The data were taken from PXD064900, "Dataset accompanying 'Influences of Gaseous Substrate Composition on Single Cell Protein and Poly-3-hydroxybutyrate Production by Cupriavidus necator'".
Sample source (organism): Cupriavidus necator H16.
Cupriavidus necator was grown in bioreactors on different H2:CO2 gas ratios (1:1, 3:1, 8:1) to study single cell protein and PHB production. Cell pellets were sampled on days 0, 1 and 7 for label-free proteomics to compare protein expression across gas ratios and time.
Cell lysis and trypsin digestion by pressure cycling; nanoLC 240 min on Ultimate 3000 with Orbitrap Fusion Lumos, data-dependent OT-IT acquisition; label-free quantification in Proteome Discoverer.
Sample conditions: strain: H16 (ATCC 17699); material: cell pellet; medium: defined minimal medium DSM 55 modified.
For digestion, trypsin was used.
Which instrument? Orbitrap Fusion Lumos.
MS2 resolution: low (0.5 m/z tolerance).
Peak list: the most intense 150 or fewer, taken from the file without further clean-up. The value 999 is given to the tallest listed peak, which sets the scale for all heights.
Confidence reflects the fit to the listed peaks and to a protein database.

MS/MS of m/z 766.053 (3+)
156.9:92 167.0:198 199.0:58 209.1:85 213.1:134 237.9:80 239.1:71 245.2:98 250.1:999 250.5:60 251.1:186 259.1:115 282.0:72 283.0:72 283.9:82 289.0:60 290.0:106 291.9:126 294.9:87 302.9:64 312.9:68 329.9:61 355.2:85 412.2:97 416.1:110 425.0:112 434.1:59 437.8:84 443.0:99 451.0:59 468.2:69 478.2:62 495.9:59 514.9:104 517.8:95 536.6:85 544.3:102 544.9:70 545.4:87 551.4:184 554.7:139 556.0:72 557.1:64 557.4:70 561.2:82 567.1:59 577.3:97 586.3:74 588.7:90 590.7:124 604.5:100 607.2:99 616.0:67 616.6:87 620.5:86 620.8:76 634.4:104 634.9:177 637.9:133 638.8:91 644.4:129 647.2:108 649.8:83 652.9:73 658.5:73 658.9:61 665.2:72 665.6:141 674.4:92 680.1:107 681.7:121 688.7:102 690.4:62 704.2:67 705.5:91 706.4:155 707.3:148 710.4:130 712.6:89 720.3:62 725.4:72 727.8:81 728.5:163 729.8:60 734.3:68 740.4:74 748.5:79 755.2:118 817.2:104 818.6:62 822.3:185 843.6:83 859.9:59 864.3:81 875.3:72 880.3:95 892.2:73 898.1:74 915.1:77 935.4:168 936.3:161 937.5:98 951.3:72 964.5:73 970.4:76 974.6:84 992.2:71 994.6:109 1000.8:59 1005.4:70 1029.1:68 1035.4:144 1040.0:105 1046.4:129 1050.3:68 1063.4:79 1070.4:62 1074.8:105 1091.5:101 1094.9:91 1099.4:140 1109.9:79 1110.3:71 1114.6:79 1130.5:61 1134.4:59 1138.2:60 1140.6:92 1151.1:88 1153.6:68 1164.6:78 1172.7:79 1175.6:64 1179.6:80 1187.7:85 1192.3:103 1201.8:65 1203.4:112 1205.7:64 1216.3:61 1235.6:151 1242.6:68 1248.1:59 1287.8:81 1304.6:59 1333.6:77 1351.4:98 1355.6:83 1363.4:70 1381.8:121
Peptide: (-17.03)-QTPDAPALDAADLVLDYAGLQR [fairly confident]
Formula: C101H158N26O35
Share of listed intensity explained: 10%
Bonds covered: 9 of 21
Precursor neutral mass: 2295.137 Da
Annotation: 213.1 (b2), 282.0 (a3), 416.1 (y3), 425.0 (b4), 478.2 (b5-H2O), 517.8 (b11²⁺ or y9²⁺), 544.3 (y5), 647.2 (b7-NH3), 817.2 (y15²⁺), 822.3 (y7), 892.2 (b9), 935.4 (y8), 1333.6 (y12)